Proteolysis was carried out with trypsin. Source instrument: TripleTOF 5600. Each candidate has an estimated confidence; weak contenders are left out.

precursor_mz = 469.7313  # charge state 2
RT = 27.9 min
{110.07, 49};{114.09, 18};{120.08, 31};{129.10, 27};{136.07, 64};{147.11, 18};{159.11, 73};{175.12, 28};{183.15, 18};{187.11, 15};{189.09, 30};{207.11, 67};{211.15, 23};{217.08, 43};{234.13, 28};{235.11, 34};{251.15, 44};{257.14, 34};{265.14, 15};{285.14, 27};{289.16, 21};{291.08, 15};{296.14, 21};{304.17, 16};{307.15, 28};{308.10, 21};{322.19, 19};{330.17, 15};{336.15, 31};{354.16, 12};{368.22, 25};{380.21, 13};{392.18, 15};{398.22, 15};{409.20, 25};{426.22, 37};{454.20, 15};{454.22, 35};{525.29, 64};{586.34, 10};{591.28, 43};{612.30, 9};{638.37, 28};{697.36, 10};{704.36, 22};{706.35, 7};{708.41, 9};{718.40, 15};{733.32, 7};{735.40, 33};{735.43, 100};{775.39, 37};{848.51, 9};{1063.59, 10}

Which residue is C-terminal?
Lysine, i.e. K.

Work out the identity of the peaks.
147.11 (y1 +K) | 307.15 (y2 +C[Carbamidomethyl]) | 454.22 (y3 +F) | 591.28 (y4 +H) | 296.14 (y4²⁺) | 704.36 (y5 +I) | 775.39 (y6 +A) | 235.11 (b2 +YA) | 234.13 (b4-H2O²⁺) | 207.11 (a2) | 398.22 (IHF internal) | 110.07 (imm(H)) | 120.08 (imm(F)) | 136.07 (imm(Y))

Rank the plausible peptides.
YAIHFC[Carbamidomethyl]K [0.99]